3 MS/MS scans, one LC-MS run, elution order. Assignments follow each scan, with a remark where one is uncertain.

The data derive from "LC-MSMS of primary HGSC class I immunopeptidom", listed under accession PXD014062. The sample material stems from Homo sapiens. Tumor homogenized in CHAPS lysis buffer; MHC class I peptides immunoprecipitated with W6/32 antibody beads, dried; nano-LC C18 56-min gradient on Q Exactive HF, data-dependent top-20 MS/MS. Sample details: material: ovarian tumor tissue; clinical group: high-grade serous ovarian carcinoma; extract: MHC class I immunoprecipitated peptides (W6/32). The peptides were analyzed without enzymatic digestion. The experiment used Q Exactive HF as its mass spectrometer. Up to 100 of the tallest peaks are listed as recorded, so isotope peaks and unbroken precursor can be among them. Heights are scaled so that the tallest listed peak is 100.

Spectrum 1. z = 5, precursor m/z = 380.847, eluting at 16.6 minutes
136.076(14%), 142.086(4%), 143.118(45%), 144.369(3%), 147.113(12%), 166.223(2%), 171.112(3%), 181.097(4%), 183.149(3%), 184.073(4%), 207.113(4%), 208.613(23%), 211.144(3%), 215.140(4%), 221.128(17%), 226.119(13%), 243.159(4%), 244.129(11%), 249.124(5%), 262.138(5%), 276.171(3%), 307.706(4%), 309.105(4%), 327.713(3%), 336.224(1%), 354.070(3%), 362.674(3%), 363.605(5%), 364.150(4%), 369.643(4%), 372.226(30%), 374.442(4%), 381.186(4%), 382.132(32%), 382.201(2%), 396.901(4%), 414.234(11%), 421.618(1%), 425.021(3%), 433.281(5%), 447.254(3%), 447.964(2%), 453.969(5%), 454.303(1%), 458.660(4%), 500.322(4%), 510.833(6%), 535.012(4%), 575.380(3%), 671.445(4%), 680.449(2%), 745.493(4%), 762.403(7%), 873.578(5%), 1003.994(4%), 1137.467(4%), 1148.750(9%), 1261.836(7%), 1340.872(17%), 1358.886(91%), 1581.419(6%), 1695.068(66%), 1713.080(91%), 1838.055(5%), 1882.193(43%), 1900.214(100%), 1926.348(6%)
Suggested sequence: GLKDKPLKFKKVKKDK
P(correct): 99%
Runners-up: -
Order taken from the database: G1-L2, K3-D4, F9-K10, K11-K14
Explained peaks: 147.113 (y1+); 262.138 (y2+); 745.493 (y6+); 510.833 (y8++); 1148.750 (y9+); 1261.836 (y10+); 1358.886 (y11+); 171.112 (b2+); 414.234 (b4+); 244.129 (y2-H2O+); 372.226 (y3-H2O+); 500.322 (y4-H2O+); 1340.872 (y11-H2O+); 1713.080 (y14-NH3+); 143.118 (a2+); 1900.214 (prec+); 183.149 (int PL-CO); 211.144 (int PL); 276.171 (int KF)

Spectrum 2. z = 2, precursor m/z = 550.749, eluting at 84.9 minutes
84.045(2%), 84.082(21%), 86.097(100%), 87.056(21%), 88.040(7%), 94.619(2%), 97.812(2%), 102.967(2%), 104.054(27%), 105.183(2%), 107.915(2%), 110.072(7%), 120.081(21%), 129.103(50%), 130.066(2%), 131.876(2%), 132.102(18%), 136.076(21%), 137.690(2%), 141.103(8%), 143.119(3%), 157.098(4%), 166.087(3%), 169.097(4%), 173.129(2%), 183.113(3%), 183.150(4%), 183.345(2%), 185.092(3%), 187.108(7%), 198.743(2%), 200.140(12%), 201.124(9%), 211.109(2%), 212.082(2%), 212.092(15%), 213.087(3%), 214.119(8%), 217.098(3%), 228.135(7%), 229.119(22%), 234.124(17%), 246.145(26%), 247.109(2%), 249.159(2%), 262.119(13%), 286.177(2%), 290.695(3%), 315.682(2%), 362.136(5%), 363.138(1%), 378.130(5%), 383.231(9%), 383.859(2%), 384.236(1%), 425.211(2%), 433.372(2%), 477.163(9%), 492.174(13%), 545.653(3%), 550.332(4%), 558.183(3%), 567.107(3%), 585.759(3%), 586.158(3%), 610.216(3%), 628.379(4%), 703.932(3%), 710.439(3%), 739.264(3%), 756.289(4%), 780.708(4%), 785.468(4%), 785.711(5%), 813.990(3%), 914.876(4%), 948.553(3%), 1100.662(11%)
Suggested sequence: NFDDYTVNL
P(correct): 90%
Runners-up: -
Order taken from the database: N1-F2, Y5-T6
Explained peaks: 132.102 (y1+); 246.145 (y2+); 262.119 (b2+); 492.174 (b4+); 756.289 (b6+); 228.135 (y2-H2O+); 229.119 (y2-NH3+); 739.264 (b6-NH3+); 87.056 (a1+); 234.124 (a2+); 173.129 (int TV-CO); 183.113 (int TV-H2O); 201.124 (int TV); 214.119 (int VN); 378.130 (int FDD); 86.097 (immonium L/I); 88.040 (immonium D); 120.081 (immonium F); 136.076 (immonium Y)

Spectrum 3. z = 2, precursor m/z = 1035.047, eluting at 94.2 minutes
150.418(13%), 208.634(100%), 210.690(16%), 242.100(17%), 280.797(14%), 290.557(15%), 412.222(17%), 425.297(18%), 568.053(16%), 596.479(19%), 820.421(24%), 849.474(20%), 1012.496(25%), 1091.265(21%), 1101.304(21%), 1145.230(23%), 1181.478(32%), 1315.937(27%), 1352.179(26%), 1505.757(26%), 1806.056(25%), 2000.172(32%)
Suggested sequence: unknown